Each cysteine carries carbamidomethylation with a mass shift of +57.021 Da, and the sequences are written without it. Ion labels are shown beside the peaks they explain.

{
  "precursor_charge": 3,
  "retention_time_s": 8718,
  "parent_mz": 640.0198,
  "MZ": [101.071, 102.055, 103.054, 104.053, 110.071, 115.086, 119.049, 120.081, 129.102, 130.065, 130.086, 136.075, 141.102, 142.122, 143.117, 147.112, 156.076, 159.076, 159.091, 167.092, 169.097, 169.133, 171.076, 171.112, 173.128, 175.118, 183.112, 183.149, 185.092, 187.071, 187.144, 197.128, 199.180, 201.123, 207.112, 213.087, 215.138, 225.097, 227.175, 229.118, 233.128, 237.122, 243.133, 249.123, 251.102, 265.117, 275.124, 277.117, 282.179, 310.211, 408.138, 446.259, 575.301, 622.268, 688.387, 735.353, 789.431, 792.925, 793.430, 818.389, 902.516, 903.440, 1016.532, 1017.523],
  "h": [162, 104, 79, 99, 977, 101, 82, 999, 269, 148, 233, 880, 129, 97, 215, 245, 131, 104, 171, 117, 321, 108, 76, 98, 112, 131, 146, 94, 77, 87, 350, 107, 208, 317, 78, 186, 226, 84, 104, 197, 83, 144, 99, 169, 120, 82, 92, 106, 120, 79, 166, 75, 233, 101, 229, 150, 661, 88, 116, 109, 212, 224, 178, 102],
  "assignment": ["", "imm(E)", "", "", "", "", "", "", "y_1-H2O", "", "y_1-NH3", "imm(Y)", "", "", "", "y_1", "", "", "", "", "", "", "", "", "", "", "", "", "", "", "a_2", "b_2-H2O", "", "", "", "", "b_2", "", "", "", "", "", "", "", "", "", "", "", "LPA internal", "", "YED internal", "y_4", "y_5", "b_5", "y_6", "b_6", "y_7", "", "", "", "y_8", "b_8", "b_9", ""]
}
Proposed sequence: ITYEDLPAIITIQ(deam)DAIK
Posterior probability: 99%
PTMs: deamidation on Q13
Molecular formula: C88H144N18O29
Calculated mass: 1917.0347 Da
Precursor error: +1.5 ppm
Explained intensity: 39%
Backbone bonds with an ion: 10 of 16
Measured neutral mass: 1917.038 Da

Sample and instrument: Protease used: trypsin. Spectra from Q Exactive, fragmentation method HCD.